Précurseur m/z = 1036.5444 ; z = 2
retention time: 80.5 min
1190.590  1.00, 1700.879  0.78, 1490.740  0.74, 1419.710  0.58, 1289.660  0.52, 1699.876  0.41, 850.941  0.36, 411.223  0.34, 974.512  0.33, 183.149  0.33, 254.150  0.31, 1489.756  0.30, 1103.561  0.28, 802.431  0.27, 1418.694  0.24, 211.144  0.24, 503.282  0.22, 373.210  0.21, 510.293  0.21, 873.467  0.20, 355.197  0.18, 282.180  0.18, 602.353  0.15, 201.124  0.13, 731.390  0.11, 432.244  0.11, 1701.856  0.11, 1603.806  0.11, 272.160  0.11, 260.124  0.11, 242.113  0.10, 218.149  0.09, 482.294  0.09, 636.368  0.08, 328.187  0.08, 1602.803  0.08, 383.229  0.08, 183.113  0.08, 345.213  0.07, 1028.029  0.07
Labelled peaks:
| m/z | ion |
|---|---|
| 218.149 | y2+ +AK |
| 432.244 | y4+ +DV |
| 503.282 | y5+ +A |
| 602.353 | y6+ +V |
| 731.390 | y7+ +E |
| 802.431 | y8+ +A |
| 873.467 | y9+ +A |
| 974.512 | y10+ +T |
| 1103.561 | y11+ +E |
| 1190.590 | y12+ +S |
| 1289.660 | y13+ +V |
| 1418.694 | y14+ +E |
| 1489.756 | y15+ +A |
| 1602.803 | y16+ +I |
| 1699.876 | y17+ +P |
| 201.124 | b2+ +LS |
| 272.160 | b3+ +A |
| 373.210 | b4+ +T |
| 183.113 | b2-H2O+ |
| 254.150 | b3-H2O+ |
| 355.197 | b4-H2O+ |
| 636.368 | b7-H2O+ |
| 345.213 | a4+ |
| 1028.029 | precursor-NH3++ |
| 183.149 | int. PI-CO |
| 211.144 | int. PI |
| 242.113 | int. SAT-H2O |
| 260.124 | int. SAT |
| 282.180 | int. PIA |
| 383.229 | int. ATPI |
| 411.223 | int. PIAE |
| 510.293 | int. PIAEV |
| 1603.806 | y16+ iso1 |
| 1700.879 | y17+ iso1 |
Putative IDs:
- LSATPIAEVSETAAEVADVAK [very high]
Modified residues: none
Molecular formula: C89H150N22O34
Error: +2.8 ppm
Share of listed intensity explained: 80%
Bonds covered: 17 of 20
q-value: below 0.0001
Precursor neutral mass: 2071.074 Da
Order taken from the database: L1-S2, D18-V19, A20-K21

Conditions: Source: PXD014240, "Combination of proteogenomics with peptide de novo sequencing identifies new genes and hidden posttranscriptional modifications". Taxon: Sordaria macrospora. Sample details: strain: R19027 (wild type); genotype: wild type; genome: PRJNA391581; material: mycelium; time: 7 days; medium: BMM liquid medium; method: trypsin digestion, pH 8. Proteins were proteolysed with trypsin.